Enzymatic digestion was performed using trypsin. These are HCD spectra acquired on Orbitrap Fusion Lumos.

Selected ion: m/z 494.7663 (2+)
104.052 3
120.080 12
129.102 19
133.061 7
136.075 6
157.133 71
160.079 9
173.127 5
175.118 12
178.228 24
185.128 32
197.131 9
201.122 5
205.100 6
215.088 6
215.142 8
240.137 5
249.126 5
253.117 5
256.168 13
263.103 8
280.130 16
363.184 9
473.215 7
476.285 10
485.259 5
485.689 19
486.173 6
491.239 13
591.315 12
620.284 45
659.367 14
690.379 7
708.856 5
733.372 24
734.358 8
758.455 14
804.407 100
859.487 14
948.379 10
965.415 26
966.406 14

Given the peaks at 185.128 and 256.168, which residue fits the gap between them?
Gap of 71.040 observed, consistent with residue mass 71.037 for alanine (A).

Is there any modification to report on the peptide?
The answer is no.

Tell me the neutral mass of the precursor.
987.518 Da = 2 × (m/z − 1.00728).

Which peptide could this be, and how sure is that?
AIAIEQGMR, 99%

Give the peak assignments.
y7 804.41 | a2 157.13 | y5 620.28 | b2 185.13 | y6 733.37 | b3 256.17 | y4 491.24 | y1 175.12 | y3 363.18 | imm. M 104.05

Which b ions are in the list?
b2 and b3.

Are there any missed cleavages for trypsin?
No site was missed.

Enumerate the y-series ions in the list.
y1, y3, y4, y5, y6 and y7.